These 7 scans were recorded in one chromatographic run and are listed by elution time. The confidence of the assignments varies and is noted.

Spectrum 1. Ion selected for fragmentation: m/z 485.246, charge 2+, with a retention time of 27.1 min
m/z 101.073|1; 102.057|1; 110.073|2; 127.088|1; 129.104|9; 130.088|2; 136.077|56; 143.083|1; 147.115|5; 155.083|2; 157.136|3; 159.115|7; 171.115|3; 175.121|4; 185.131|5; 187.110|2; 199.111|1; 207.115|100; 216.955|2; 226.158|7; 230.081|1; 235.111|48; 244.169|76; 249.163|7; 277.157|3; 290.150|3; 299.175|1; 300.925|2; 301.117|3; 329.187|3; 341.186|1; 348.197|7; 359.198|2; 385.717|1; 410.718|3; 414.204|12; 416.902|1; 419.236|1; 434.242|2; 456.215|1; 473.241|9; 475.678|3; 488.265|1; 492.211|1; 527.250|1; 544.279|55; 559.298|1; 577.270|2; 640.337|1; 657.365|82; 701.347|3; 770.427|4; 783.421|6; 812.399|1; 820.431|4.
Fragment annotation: -
Assignment: no confident match
Precursor neutral mass: 968.477 Da

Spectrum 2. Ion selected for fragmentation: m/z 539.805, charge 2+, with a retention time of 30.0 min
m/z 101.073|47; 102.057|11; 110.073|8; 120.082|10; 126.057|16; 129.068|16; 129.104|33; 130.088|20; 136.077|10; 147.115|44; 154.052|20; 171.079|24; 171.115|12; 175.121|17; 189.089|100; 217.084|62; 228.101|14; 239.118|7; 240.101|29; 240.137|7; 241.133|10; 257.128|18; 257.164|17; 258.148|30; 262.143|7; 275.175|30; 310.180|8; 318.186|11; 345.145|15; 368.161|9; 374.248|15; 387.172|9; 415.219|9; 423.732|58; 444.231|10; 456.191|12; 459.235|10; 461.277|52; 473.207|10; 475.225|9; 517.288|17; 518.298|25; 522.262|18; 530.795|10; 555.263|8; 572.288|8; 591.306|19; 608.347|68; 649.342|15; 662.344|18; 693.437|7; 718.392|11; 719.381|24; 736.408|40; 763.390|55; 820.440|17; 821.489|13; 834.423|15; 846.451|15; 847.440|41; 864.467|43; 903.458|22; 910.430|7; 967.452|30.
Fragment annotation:
147.115: y1 +K
693.437: y6
821.489: y8 +GA
129.068: b2 +AG
129.104: y1-H2O
130.088: y1-NH3
240.101: b3-H2O
368.161: b5-H2O
101.073: a2
530.795: precursor-H2O++
102.057: imm E
120.082: imm F
Assignment: AGEGATAVFKK [uncertain, 40%]
Precursor neutral mass: 1077.595 Da

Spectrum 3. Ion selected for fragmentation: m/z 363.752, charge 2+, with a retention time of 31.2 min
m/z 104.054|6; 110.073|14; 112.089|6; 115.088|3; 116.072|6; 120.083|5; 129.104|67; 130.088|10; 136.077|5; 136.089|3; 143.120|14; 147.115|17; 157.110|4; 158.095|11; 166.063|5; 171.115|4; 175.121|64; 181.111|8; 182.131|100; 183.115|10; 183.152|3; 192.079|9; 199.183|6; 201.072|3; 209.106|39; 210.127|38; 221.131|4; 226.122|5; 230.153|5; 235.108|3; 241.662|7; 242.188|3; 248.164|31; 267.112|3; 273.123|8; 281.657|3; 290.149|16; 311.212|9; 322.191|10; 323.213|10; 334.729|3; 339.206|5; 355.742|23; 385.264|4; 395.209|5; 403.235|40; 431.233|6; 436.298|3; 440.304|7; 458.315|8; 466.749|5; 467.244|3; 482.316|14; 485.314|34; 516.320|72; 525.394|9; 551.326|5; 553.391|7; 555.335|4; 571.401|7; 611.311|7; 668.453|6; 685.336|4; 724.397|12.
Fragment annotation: -
Assignment: no reliable match
Precursor neutral mass: 725.489 Da

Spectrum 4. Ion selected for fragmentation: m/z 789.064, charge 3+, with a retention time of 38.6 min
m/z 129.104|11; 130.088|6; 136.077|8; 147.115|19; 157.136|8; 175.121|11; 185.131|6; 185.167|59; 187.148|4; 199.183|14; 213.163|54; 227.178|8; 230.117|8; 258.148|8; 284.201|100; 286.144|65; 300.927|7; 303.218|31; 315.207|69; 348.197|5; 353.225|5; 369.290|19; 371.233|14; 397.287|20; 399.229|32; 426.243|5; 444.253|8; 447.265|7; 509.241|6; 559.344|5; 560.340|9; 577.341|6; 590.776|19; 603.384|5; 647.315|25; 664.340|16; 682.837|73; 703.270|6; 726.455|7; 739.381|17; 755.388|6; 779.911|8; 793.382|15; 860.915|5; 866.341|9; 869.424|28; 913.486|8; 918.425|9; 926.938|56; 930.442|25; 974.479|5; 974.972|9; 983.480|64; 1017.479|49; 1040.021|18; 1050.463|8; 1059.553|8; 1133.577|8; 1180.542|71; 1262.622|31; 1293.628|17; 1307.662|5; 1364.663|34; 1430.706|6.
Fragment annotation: -
Assignment: no peptide assigned
Precursor neutral mass: 2364.170 Da

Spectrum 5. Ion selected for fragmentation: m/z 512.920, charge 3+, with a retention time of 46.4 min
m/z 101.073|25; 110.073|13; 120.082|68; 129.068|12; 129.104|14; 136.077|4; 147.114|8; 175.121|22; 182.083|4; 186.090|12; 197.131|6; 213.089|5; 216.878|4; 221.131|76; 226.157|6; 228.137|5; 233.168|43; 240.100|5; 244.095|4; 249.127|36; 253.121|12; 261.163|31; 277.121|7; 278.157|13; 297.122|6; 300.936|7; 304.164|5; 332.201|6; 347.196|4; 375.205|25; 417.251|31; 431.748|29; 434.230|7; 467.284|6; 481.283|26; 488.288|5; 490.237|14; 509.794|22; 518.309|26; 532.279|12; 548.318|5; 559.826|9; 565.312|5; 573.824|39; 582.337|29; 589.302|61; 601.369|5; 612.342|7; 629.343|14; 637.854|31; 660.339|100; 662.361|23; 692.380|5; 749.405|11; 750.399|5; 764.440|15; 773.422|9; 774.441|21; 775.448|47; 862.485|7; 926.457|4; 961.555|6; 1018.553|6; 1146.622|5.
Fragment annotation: -
Assignment: unassigned
Precursor neutral mass: 1535.738 Da

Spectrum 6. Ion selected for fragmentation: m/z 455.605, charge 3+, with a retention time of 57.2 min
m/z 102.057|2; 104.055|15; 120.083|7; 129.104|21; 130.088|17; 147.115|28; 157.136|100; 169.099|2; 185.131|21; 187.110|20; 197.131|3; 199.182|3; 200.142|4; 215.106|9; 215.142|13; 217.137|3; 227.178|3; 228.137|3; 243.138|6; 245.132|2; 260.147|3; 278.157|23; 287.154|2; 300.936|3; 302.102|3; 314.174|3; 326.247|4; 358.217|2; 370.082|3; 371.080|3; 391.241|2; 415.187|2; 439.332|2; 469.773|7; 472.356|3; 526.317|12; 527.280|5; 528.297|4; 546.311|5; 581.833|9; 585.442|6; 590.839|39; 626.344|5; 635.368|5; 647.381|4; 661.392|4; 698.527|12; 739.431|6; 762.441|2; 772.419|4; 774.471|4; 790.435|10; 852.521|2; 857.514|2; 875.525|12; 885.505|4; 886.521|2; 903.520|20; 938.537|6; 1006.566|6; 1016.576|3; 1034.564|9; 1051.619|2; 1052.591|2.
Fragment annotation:
147.115: y1 +K
1051.619: y8
526.317: y8++
590.839: y9++ +E
185.131: b2 +LA
314.174: b3 +E
129.104: y1-H2O
130.088: y1-NH3
581.833: y9-H2O++
157.136: a2
527.280: KNHF internal
102.057: imm E
120.083: imm F
Assignment: LAEKNHFHKLK [uncertain, 50%]
Precursor neutral mass: 1363.793 Da

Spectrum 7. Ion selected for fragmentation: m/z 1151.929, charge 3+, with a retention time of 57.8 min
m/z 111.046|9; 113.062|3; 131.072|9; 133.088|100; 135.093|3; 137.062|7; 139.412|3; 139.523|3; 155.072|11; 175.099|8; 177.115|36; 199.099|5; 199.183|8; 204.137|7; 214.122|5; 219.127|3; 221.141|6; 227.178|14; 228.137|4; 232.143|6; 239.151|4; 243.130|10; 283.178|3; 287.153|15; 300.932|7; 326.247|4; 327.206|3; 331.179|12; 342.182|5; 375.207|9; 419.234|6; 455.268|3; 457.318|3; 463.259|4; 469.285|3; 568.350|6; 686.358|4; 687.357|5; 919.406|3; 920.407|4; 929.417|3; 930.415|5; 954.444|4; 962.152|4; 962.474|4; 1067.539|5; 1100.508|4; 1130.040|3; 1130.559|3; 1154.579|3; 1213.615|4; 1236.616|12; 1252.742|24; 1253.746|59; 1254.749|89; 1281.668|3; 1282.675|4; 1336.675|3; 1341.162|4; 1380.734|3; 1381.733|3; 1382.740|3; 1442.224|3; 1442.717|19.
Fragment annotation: -
Assignment: unassigned
Precursor neutral mass: 3452.765 Da

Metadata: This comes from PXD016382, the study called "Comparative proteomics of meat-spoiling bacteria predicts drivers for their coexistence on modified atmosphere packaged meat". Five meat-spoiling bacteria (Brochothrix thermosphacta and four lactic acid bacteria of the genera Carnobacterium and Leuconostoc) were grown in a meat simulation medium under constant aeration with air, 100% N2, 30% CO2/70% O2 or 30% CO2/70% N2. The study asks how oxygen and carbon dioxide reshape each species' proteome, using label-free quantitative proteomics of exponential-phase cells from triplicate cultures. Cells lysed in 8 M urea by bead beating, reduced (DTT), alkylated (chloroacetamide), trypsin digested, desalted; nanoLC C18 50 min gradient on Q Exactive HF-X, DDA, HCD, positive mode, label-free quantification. The sample: material: bacterial cells; medium: meat simulation medium; time: exponential growth phase. Enzyme used for proteolysis: trypsin. Fragment spectra were generated by HCD and measured on Q Exactive HF-X.